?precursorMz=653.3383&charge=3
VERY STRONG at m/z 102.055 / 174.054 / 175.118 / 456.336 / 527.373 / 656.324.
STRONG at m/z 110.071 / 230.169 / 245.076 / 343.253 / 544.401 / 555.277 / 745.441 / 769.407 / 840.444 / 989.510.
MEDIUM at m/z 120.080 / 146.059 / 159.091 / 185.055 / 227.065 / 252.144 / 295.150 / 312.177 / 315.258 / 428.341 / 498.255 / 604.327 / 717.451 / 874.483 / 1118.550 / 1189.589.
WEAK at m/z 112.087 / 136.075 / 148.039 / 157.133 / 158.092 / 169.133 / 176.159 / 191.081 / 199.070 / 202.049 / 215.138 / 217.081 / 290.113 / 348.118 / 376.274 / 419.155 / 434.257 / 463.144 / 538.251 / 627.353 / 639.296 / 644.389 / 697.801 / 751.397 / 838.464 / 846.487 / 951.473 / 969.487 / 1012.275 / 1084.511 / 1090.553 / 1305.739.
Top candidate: (+229.16)-LIAW(+31.99)EDEALTGWHR
Confidence: probable
Other possibilities: nothing close
Mods: a TMT 6/10/11-plex tag on the N-terminus and dioxidation on W4
Theoretical neutral mass: 1956.9897 Da
Precursor error: +1.7 ppm
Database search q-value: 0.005
Organism: Nematostella vectensis
Identified fragments: {"Imm-E": 102.06, "Imm-H": 110.07, "Imm-R-NH3": 112.09, "y1-NH3": 158.09, "Imm-W": 159.09, "y1": 175.12, "int LT": 215.14, "int ED-CO": 217.08, "int ED-H2O": 227.07, "tag ion": 230.17, "int ED": 245.08, "int AW(+31.99)": 290.11, "y2-NH3": 295.15, "y2": 312.18, "a1": 315.26, "b1": 343.25, "int W(+31.99)E": 348.12, "int AW(+31.99)E": 419.16, "a2": 428.34, "b2": 456.34, "int W(+31.99)ED": 463.14, "y3": 498.26, "b3": 527.37, "y4-NH3": 538.25, "y4": 555.28, "y5-NH3": 639.30, "y5": 656.32, "a4": 717.45, "b4": 745.44, "y6-H2O": 751.40, "y6": 769.41, "y7": 840.44, "a5": 846.49, "b5": 874.48, "y8-H2O": 951.47, "y8": 969.49, "b6": 989.51, "y9": 1084.51, "a7": 1090.55, "b7": 1118.55, "b8": 1189.59}

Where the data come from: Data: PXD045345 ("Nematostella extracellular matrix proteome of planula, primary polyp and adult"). Sample from Nematostella vectensis. Sample conditions: material: decellularized mesoglea (extracellular matrix). Protein cleavage by trypsin. The mass spectrometer was Q Exactive.